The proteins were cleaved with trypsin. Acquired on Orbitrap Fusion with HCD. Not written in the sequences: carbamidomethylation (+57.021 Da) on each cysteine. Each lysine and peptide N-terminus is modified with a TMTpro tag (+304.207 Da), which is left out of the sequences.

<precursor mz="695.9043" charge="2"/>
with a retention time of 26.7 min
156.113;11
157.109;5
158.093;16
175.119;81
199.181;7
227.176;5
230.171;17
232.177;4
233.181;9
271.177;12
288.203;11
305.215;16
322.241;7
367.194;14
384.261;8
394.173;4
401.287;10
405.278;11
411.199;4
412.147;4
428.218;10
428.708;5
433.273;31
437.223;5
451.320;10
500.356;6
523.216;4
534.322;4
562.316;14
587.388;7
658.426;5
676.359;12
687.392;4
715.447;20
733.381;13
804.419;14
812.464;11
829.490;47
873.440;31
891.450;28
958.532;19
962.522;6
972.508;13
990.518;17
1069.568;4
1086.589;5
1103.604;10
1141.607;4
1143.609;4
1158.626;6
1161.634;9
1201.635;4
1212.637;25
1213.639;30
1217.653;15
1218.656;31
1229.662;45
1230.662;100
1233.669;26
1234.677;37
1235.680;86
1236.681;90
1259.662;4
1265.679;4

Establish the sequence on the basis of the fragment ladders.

Neutral precursor mass: 1389.794 Da, from m/z 695.9043 at charge 2+.

y ladder as read from the C-terminus, with water plus a proton (19.018) as the base:
y1 175.119: +156.101 = R
y2 288.203: +113.084 = L/I
y3 401.287: +113.084 = L/I
y4 500.356: +99.069 = V
y5 587.388: +87.032 = S
y6 658.426: +71.038 = A
y7 715.447: +57.021 = G
y8 829.490: +114.043 = N
y9 958.532: +129.042 = E
Difference between MH+ and the last y ion: 432.27 = Q with the terminal +304.21

The b ladder begins at 1.007 (a proton) and is read from the N-terminus:
b1 433.273: +432.266 = Q with the terminal +304.21
b2 562.316: +129.043 = E
b3 676.359: +114.043 = N
b4 733.381: +57.022 = G
b5 804.419: +71.038 = A
b6 891.450: +87.031 = S
b7 990.518: +99.068 = V
b8 1103.604: +113.086 = L/I
Step from the final b ion to the whole peptide (MH+ - H2O): 269.19 = a gap (could be L/I + R, in either order)

Assigned peptide QENGASVILR, theoretical mass 1389.790 Da. The ladders do not distinguish L from I.

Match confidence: almost certain
Fragment assignments:
* 157.109 = y1-H2O
* 158.093 = y1-NH3
* 175.119 = y1
* 199.181 = internal-IL-CO
* 227.176 = internal-IL
* 271.177 = y2-NH3
* 288.203 = y2
* 305.215 = intact tag
* 384.261 = y3-NH3
* 401.287 = y3
* 405.278 = a1
* 433.273 = b1
* 500.356 = y4
* 534.322 = a2
* 562.316 = b2
* 587.388 = y5
* 658.426 = y6
* 676.359 = b3
* 687.392 = prec-NH3++
* 715.447 = y7
* 733.381 = b4
* 804.419 = b5
* 812.464 = y8-NH3
* 829.490 = y8
* 873.440 = b6-H2O
* 891.450 = b6
* 958.532 = y9
* 962.522 = a7
* 972.508 = b7-H2O
* 990.518 = b7
* 1103.604 = b8